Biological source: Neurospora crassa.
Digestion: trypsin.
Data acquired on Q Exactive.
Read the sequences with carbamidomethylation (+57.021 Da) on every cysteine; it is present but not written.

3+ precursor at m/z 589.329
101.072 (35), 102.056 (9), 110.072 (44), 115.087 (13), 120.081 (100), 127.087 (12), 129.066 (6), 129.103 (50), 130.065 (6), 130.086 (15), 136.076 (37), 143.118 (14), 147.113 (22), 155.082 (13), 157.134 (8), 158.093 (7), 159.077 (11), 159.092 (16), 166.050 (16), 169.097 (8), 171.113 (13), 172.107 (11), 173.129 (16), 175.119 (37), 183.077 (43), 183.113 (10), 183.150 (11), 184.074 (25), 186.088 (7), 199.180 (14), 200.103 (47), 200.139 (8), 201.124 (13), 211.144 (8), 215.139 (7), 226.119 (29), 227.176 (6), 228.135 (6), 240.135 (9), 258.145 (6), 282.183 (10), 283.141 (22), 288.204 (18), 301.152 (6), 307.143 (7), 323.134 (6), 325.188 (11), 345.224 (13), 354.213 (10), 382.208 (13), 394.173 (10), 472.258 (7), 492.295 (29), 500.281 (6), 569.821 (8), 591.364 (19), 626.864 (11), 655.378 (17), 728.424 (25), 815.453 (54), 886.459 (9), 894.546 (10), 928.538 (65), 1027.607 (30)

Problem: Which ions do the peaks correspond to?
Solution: y1 (175.12) | y2 (288.20) | y3 (345.22) | y4 (492.30) | y5 (591.36) | y6 (728.42) | y7 (815.45) | y8 (928.54) | y9 (1027.61) | y11²⁺ (626.86) | y12²⁺ (655.38) | b2 (200.10) | b3 (301.15) | y1-NH3 (158.09) | y10-NH3²⁺ (569.82) | b2-NH3 (183.08) | b3-H2O (283.14) | a2 (172.11) | internal GP-CO (127.09) | internal GL-CO (143.12) | internal GP (155.08) | internal TG (159.08) | internal GL (171.11) | internal LS-CO (173.13) | internal LS-H2O (183.11) | internal QV-CO (200.14) | internal LS (201.12) | internal PQ (226.12) | internal QV (228.14) | internal TGV-H2O (240.14) | internal TGV (258.15) | internal PQV (325.19) | internal VGPQ (382.21) | imm. Q (101.07) | imm. H (110.07) | imm. F (120.08)

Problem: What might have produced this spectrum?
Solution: AQTGVGPQVLSHVFGLR
Certainty: 0.99

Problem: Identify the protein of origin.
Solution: Dol-P-Man:Man(5)GlcNAc(2)-PP-Dol alpha-1,3-mannosyltransferase (NCU08146, Q7S4A1), residues 222 to 238.

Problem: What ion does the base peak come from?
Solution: The signal at m/z 120.081 is annotated imm. F: the immonium ion of phenylalanine.